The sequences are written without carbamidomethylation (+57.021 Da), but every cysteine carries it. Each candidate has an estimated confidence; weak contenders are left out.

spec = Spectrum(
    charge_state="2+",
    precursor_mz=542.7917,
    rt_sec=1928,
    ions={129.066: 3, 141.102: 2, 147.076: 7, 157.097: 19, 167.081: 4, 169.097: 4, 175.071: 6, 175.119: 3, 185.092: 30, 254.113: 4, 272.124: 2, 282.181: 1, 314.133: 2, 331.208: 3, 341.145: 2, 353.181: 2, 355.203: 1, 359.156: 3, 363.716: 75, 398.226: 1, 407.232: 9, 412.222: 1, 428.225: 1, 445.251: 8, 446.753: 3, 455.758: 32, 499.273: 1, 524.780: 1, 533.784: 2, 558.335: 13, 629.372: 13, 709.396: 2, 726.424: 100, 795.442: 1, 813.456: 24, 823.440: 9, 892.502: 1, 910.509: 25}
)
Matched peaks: int PA-CO (141.102) | a2 (147.076) | int GV (157.097) | int SP-H2O (167.081) | int PA (169.097) | b2 (175.071) | y1 (175.119) | int SP (185.092) | b3-H2O (254.113) | b3 (272.124) | int PAL (282.181) | y3 (331.208) | b4-H2O (341.145) | int PSPA (353.181) | y7-NH3^2 (355.203) | b4 (359.156) | y7^2 (363.716) | y8-H2O^2 (398.226) | y8^2 (407.232) | y4-NH3 (428.225) | y4 (445.251) | y9-H2O^2 (446.753) | y9^2 (455.758) | y10^2 (499.273) | prec-H2O^2 (533.784) | y5 (558.335) | y6 (629.372) | y7-NH3 (709.396) | y7 (726.424) | y8-H2O (795.442) | y8 (813.456) | y9-H2O (892.502) | y9 (910.509)
Proposed peptides:
* SSPSPALNGVR (99%)
Mods: none; Elemental formula: C45H77N15O16; Mass error: +1.5 ppm; Backbone bonds with an ion: 9 of 10; Species: Homo sapiens; Residues the ladder does not order: G9-V10

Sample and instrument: The specimen is from Homo sapiens. The fragments were produced by HCD.